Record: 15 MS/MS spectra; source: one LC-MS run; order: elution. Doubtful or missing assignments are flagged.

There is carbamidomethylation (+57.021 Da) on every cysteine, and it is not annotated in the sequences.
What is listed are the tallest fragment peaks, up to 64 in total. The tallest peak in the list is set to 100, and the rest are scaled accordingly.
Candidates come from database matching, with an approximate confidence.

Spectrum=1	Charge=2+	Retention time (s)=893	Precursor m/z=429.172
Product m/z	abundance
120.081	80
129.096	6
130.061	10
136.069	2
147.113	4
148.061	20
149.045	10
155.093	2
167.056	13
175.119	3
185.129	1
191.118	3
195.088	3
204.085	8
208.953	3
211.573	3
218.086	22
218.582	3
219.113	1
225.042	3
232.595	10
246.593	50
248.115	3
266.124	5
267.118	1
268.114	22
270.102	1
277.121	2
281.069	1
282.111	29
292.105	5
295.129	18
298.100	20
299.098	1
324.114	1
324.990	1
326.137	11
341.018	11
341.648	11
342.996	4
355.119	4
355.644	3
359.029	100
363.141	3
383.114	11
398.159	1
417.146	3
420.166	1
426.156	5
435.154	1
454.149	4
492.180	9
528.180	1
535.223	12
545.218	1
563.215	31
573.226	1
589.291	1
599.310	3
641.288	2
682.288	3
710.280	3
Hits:
  HCHGAFE [50%]
Assignments:
y1 148.061
y2 295.129
b2 298.100
b3 435.154
b4 492.180
b4(2+) 246.593
b5 563.215
b5(2+) 282.111
b6 710.280
b6(2+) 355.644
y2-18 277.121
b3-18 417.146
a2 270.102
a5 535.223
a6 682.288
parent-18(2+) 420.166
int. AF-28 191.118
int. HG 195.088
int. AF 219.113
int. HGA 266.124
int. CHG 355.119
int. CHGA 426.156
immonium F 120.081

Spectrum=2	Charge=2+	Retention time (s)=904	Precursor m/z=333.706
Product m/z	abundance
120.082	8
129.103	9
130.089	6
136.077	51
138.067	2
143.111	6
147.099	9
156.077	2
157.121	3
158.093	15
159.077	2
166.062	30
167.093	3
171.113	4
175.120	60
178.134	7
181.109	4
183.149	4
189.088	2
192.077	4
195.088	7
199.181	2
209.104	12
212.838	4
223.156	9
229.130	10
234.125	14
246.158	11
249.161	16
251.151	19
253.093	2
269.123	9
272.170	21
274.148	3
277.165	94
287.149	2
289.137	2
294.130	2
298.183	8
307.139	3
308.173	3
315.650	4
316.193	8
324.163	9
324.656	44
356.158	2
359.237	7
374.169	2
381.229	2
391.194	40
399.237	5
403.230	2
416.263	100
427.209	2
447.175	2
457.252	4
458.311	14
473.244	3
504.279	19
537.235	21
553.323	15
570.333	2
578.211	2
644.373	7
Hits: no confident match

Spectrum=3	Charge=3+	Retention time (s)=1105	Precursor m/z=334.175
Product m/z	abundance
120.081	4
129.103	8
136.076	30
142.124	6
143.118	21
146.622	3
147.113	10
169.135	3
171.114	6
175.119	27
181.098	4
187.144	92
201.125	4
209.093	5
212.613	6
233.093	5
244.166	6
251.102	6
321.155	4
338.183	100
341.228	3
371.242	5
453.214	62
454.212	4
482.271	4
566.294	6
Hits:
  AVLTYDYR [50%]
Assignments:
y1 175.119
y2 338.183
y3 453.214
b2 171.114
y2-17 321.155
a2 143.118
immonium Y 136.076

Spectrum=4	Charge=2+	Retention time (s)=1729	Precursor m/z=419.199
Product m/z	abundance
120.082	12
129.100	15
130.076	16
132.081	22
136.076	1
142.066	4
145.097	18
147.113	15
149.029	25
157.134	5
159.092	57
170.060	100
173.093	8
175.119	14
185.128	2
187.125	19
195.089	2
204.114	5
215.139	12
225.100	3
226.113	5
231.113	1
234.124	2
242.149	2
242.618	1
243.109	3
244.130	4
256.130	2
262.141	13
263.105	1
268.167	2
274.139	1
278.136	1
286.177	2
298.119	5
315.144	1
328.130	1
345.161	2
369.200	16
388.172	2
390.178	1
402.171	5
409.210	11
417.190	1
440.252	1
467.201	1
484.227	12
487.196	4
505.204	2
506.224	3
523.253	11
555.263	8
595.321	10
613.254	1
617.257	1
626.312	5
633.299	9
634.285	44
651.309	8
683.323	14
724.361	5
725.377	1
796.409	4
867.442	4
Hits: unidentified

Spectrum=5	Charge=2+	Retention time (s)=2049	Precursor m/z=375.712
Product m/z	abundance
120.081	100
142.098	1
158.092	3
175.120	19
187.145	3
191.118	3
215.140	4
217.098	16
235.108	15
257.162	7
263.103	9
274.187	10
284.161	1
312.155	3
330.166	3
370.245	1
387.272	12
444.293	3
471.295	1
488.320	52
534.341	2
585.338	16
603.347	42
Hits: no peptide assigned

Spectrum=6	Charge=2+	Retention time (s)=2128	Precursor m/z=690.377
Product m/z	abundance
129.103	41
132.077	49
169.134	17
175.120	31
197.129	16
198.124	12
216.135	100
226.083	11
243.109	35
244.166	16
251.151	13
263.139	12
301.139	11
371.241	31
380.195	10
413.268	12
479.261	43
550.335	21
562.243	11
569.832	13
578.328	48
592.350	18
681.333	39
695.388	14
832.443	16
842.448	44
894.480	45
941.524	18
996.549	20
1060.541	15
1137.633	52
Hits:
  NQPVVFSAHGVPK [90%]
Formula: C63H98N18O17; Explained intensity: 28%; Taxon: Brucella abortus
Assignments:
y2 244.166
y7 695.388
y8 842.448
y9 941.524
y11 1137.633
b2 243.109
y1-18 129.103
b2-17 226.083

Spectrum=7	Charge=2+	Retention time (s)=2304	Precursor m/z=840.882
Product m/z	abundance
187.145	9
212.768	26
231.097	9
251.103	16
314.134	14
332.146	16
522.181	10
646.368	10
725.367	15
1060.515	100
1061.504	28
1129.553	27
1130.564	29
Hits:
  DYGGEVPGDRDELMK [60%]
Assignments:
y9 1060.515
b5 522.181
a2 251.103

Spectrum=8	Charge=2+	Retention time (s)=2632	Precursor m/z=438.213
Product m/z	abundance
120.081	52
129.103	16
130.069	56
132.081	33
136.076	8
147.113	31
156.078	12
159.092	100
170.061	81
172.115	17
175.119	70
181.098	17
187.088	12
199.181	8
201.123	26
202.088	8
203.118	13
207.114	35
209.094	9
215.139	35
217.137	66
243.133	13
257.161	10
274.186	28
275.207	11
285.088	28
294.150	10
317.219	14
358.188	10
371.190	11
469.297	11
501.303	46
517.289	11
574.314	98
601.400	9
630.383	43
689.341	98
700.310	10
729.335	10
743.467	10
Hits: no confident match

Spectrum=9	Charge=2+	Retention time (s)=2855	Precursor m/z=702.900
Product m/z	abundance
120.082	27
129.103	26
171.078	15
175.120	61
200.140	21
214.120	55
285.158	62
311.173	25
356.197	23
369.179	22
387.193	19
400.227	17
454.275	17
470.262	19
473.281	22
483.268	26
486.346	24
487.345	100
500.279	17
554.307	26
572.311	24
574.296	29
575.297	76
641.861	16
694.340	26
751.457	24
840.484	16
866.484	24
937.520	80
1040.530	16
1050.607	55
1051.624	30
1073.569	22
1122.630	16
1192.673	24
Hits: unassigned

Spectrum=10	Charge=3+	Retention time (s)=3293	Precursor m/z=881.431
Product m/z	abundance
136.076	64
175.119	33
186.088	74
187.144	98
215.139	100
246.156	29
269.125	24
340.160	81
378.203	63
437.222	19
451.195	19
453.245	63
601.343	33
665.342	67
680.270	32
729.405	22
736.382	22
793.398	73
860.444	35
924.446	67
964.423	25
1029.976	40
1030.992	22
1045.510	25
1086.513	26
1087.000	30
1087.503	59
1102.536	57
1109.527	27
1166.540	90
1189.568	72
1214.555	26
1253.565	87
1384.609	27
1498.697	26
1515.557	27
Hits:
  ANATILTDNMVGAGVHINAVGGDCSGK [90%]
Formula: C108H180N34O39S2; Explained intensity: 26%; Taxon: Brucella abortus
Assignments:
y4 451.195
y7 680.270
y10 964.423
y12 1214.555
y16 1498.697
y21(2+) 1029.976
y22(2+) 1086.513
b2 186.088
b10 1045.510
b4-18 340.160
b5-18 453.245

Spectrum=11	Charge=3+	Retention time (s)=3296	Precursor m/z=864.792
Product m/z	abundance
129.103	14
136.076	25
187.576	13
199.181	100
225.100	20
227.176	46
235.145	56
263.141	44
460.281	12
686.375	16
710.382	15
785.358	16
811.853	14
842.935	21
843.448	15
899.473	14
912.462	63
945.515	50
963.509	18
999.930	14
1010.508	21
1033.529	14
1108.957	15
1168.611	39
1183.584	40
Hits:
  LLEATFQWNHAIAGKPEPEELAK [60%]
Assignments:
y4 460.281
y6 686.375
y8 912.462
y11 1168.611
y21(2+) 1183.584
b2 227.176
y1-18 129.103
a2 199.181

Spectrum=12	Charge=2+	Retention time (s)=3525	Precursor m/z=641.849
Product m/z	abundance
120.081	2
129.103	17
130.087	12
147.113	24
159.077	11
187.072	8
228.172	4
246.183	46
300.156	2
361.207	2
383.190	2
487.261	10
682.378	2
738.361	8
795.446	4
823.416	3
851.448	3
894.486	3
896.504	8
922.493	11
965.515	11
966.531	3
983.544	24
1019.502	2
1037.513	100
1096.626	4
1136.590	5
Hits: no reliable match

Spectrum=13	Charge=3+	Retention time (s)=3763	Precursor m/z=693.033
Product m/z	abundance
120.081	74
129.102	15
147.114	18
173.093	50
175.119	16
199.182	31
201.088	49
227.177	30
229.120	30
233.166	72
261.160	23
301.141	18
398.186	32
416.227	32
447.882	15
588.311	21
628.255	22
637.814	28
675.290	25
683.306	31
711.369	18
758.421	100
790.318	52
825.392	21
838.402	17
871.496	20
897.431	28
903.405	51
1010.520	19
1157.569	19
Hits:
  FITASVPNTGSMLGLTAPGSR [90%]
Formula: C90H149N25O29S; Explained intensity: 36%; Taxon: Brucella abortus
Assignments:
y1 175.119
y4 416.227
y6 588.311
y8 758.421
y9 871.496
b2 261.160
a2 233.166
immonium F 120.081

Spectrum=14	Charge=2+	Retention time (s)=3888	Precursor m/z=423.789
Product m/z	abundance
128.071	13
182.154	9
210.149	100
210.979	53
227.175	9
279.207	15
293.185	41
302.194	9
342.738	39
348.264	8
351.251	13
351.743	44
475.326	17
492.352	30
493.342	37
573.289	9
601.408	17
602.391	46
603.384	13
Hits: no peptide assigned

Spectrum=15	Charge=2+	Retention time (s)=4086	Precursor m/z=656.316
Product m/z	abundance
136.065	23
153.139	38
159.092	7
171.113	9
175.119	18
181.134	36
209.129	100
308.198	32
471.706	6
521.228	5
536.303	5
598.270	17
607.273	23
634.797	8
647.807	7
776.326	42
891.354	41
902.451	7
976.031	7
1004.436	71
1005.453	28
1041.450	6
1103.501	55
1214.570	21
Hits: none found

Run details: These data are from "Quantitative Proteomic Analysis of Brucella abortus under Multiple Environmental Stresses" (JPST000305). Sample organism: Brucella abortus. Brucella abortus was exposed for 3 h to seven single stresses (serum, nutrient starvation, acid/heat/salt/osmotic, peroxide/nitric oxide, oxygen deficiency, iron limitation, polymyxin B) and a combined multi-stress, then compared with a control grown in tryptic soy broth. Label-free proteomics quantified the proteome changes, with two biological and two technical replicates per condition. Recorded for this sample: strain: 104-M; material: cells. The proteins underwent trypsin digestion. Instrument for these spectra: Q Exactive.